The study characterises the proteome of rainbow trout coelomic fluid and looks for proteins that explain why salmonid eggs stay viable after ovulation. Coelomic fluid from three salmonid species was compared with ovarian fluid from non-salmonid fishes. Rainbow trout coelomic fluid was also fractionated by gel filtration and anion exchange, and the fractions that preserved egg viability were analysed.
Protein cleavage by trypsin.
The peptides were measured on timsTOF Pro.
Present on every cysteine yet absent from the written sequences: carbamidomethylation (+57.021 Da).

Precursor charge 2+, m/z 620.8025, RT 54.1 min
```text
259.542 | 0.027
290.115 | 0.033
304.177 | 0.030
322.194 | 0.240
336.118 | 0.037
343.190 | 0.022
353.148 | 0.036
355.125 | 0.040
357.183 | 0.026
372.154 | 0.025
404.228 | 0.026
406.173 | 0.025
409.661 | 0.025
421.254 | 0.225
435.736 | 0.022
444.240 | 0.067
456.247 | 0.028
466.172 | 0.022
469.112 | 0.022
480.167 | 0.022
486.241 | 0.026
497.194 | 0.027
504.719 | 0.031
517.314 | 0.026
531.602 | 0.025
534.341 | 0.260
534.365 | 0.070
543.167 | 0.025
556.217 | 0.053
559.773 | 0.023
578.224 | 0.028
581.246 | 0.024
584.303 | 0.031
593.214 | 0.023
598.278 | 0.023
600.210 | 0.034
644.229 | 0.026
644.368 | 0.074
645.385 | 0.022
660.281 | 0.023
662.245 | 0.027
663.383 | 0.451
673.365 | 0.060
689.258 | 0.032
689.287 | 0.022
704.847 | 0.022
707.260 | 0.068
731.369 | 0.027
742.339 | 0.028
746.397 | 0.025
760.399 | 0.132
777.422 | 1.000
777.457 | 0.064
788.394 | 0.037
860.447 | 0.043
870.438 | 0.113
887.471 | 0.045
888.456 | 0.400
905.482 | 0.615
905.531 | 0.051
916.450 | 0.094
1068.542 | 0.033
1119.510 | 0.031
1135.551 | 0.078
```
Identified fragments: 304.18: y2-H2O, 336.12: b3, 372.15: internal QNE, 404.23: y3-NH3, 406.17: internal YQN, 421.25: y3, 444.24: y7-H2O++, 456.25: internal NELV, 517.31: y4-NH3, 534.34: y4, 578.22: b5, 663.38: y5, 689.26: b6-H2O, 707.26: b6, 760.40: y6-NH3, 777.42: y6, 887.47: y7-H2O, 888.46: y7-NH3, 905.48: y7, 1068.54: y8
Call: DGYQNELVFR - 0.99
Mods: none
Molecular formula: C55H81N15O18
Precursor neutral mass: 1239.590 Da